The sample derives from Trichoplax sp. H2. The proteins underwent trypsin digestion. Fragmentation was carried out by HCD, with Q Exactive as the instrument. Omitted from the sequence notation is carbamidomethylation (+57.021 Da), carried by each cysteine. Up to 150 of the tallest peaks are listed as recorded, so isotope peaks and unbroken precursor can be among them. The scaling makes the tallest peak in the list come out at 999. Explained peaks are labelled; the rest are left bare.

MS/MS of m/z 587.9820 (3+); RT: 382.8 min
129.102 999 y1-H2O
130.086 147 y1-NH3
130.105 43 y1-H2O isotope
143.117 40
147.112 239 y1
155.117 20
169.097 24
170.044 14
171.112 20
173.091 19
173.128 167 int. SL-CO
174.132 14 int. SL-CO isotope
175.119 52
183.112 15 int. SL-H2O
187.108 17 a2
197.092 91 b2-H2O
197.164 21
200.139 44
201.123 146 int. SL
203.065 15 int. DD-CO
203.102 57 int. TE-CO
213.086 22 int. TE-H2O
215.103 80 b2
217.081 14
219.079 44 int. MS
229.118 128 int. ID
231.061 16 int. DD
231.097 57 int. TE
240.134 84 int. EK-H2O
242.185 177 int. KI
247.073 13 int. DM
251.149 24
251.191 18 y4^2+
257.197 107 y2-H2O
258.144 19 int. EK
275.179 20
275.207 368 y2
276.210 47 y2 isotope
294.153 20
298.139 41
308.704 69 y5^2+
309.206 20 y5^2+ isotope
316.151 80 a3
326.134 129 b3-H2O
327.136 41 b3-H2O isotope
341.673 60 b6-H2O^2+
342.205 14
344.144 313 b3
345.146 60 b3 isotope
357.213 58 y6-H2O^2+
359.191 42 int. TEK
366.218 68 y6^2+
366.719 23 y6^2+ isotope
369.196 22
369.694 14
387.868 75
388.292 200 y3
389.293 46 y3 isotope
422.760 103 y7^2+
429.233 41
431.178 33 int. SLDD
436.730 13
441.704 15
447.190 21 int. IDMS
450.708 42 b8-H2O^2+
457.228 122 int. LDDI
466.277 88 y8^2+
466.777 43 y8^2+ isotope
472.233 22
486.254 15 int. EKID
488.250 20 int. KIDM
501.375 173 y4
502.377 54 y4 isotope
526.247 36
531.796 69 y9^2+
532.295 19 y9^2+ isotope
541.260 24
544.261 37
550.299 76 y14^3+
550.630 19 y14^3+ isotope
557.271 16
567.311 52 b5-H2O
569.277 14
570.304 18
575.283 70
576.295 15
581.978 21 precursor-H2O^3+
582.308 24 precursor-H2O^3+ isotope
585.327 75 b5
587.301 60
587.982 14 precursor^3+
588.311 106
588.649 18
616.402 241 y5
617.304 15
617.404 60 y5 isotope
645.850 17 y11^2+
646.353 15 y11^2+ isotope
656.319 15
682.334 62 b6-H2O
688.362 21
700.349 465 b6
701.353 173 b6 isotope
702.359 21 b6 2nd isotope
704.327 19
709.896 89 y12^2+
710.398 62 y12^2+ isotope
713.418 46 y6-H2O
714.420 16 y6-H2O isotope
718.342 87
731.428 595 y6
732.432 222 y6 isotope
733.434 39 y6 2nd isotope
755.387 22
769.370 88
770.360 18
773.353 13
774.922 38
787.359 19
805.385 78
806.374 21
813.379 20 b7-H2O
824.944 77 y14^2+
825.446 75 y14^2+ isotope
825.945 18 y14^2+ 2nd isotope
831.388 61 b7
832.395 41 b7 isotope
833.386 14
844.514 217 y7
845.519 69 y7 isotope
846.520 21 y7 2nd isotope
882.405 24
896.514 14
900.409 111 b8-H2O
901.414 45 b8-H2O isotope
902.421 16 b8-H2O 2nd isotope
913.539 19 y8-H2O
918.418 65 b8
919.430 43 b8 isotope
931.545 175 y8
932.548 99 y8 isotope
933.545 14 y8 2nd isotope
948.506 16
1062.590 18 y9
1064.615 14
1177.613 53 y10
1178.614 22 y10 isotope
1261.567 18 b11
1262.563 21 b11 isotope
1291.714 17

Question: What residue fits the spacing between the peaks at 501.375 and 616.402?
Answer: For a gap of 115.027, the match is aspartate (D), with residue mass 115.027.

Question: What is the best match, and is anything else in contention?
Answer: (+42.01)-ATEKIDMSLDDIIKK (99%)